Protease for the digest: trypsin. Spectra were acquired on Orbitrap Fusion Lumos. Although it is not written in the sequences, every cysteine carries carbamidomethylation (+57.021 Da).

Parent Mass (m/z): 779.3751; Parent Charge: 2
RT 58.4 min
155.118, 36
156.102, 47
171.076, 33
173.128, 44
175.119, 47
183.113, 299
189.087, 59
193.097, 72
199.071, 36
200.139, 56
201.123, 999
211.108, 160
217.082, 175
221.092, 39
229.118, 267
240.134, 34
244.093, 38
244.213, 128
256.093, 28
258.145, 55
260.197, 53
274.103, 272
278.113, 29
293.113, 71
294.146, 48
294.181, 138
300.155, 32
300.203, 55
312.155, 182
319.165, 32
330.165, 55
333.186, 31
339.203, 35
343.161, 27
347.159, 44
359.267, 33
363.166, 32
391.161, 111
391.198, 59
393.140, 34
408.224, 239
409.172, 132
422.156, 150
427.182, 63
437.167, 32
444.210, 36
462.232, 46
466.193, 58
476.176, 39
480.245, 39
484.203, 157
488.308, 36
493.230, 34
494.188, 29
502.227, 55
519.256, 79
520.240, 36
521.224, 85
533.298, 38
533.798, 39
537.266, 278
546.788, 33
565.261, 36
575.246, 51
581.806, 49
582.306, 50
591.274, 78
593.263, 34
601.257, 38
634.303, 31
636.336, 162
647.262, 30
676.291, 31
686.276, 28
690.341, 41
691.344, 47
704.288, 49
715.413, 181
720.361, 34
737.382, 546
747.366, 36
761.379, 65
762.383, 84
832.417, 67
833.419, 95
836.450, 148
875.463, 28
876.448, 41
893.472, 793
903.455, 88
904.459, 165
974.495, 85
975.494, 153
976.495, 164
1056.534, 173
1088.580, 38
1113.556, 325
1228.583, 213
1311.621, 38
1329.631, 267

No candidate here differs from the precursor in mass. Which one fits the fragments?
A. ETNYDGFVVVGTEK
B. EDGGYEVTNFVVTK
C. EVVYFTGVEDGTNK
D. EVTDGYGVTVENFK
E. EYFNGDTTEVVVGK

Answer: D
Ion matches (b and y): 1 for A, 0 for B, 2 for C, 13 for D and 1 for E.

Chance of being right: 99%
Assignments:
189.087: int TD-CO
193.097: int GY-CO
199.071: int TD-H2O
201.123: a2
211.108: b2-H2O
217.082: int TD
221.092: int GY
229.118: b2
240.134: int GVT-H2O
244.093: int EN
256.093: int TDG-H2O
258.145: int GVT
274.103: int TDG
278.113: int GYG
294.181: y2
312.155: b3-H2O
330.165: b3
343.161: int VEN
391.161: int ENF
391.198: y3-NH3
393.140: int DGYG
408.224: y3
427.182: b4-H2O
437.167: int TDGY
444.210: int TVEN
484.203: b5-H2O
519.256: y4-H2O
520.240: y4-NH3
537.266: y4
636.336: y5
647.262: b6-H2O
704.288: b7-H2O
720.361: y6-NH3
737.382: y6
836.450: y7
875.463: y8-H2O
876.448: y8-NH3
893.472: y8
1056.534: y9
1113.556: y10
1228.583: y11
1311.621: y12-H2O
1329.631: y12